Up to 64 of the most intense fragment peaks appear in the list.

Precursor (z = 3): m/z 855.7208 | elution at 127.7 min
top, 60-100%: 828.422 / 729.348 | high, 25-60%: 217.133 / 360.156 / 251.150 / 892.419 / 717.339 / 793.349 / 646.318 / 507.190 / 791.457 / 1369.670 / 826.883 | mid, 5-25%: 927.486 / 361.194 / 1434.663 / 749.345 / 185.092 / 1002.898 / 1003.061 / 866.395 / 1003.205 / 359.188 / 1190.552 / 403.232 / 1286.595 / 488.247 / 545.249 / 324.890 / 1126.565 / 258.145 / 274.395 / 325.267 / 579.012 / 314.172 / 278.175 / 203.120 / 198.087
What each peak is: y3+ +LDR at 403.232 | y5+ +NE at 646.318 | y6+ +M[Oxidation] at 793.349 | y7+ +V at 892.419 | y12++ at 749.345 | b8+ at 866.395 | y7-CH4SO+ at 828.422
ID: GYKEEGTTTTPFDM[Oxidation]VVM[Oxidation]NELDR (confidence 90%)
Elemental formula: C108H169N27O41S2
Monoisotopic mass: 2564.1411 Da
Backbone bonds with an ion: 6 of 21
Neutral mass: 2564.141 Da

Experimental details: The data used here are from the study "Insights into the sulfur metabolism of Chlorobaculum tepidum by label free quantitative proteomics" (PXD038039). The sample analysed here came from Chlorobaculum tepidum TLS. For digestion, trypsin was used. Precursor fragmentation: HCD.